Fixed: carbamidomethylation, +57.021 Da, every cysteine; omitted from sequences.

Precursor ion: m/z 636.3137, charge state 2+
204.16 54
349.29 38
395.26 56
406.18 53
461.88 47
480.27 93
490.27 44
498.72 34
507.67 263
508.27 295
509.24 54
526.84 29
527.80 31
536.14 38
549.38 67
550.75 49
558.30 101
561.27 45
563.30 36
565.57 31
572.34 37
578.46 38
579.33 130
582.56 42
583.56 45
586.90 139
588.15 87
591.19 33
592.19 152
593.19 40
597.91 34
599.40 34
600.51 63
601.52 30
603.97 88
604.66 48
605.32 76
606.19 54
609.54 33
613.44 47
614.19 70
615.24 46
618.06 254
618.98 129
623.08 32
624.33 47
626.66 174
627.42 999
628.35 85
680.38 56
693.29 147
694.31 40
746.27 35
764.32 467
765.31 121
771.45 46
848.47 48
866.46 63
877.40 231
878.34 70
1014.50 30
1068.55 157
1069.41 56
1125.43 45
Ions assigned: [(204.16, "y2 +GK"), (406.18, "y4 +SD"), (592.19, "y6 +GE"), (693.29, "y7 +T"), (764.32, "y8 +A"), (877.40, "y9 +L"), (1014.50, "y10 +H"), (507.67, "y10^2"), (558.30, "y11^2 +T"), (586.90, "y12^2 +G"), (395.26, "b4"), (508.27, "b5 +L"), (579.33, "b6 +A"), (680.38, "b7 +T"), (866.46, "b9 +GE"), (1068.55, "b11 +SD"), (1125.43, "b12 +G"), (746.27, "y8-18"), (490.27, "b5-18"), (561.27, "b6-18"), (848.47, "b9-18"), (480.27, "a5"), (627.42, "precursor-18^2"), (509.24, "b5+i"), (593.19, "y6+i"), (694.31, "y7+i"), (765.31, "y8+i"), (878.34, "y9+i"), (1069.41, "b11+i")]
Plausible peptides:
* VGTHLATGESDGK	confident, 99%
PTMs: none | Molecular formula: C52H86N16O21 | Monoisotopic mass: 1270.6153 Da | Share of listed intensity explained: 66% | Backbone bonds with an ion: 10 of 12 | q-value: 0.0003 | Precursor neutral mass: 1270.613 Da | Cleavage: one end was not made by the enzyme | Order taken from the database: G8-E9, S10-D11

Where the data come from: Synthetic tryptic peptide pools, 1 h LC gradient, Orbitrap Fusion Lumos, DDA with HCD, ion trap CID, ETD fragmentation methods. Sample details: run type: standard; material: synthetic tryptic peptide pool. Ion dissociation was performed by CID. Fragment m/z values are accurate only to about 0.5. Material: synthetic peptides.